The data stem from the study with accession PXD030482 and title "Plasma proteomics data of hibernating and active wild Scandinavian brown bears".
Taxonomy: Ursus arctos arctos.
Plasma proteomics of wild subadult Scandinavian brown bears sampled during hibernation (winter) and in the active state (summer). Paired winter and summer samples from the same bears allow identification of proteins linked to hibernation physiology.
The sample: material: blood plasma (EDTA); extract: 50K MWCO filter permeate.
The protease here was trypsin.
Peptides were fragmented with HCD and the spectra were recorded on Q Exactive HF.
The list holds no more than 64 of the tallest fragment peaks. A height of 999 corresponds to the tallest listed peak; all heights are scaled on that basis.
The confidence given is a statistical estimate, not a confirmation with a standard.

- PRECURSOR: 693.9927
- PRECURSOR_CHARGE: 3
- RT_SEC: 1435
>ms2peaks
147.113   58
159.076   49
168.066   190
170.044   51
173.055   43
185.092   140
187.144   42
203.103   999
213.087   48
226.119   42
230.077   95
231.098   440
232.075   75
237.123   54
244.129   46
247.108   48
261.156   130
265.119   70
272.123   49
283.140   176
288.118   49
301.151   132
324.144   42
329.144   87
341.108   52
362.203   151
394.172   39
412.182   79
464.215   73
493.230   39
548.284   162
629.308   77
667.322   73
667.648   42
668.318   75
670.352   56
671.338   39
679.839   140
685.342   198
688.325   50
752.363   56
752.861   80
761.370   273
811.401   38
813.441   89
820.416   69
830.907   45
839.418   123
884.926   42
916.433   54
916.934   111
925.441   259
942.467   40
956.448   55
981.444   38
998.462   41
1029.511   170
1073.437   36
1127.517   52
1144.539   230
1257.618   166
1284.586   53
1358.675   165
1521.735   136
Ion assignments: 147.113 [y1 +K], 261.156 [y2 +N], 362.203 [y3 +T], 548.284 [y4 +W], 685.342 [y5 +H], 813.441 [y6 +K], 1029.511 [y8 +SE], 1144.539 [y9 +N[Deamidated]], 1257.618 [y10 +L], 1358.675 [y11 +T], 679.839 [y11(2+)], 1521.735 [y12 +Y], 761.370 [y12(2+)], 839.418 [y14(2+) +GV], 925.441 [y16(2+) +GD], 231.098 [b2 +TE], 288.118 [b3 +G], 244.129 [y2-17], 668.318 [y5-17], 1127.517 [y9-17], 752.363 [y12-18(2+)], 752.861 [y12-17(2+)], 830.907 [y14-17(2+)], 916.433 [y16-18(2+)], 916.934 [y16-17(2+)], 981.444 [y17-17(2+)], 213.087 [b2-18], 203.103 [a2], 173.055 [internal GD], 230.077 [internal GDG], 237.123 [internal YT-28], 247.108 [internal YT-18], 265.119 [internal YT], 272.123 [internal DGV], 324.144 [internal HW], 329.144 [internal GDGV], 493.230 [internal YTLN[Deamidated]]
Peptide call: TEGDGVYTLN[Deamidated]SEKHWTNK (confidence 99%)
Mods: deamidation on N10; Formula: C90H134N24O33; Theoretical neutral mass: 2078.9545 Da; Precursor error: +0.8 ppm; Bond coverage: 14 of 17; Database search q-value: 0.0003; Neutral mass: 2078.956 Da; Residues the ladder does not order: T1-E2, G5-V6, S11-E12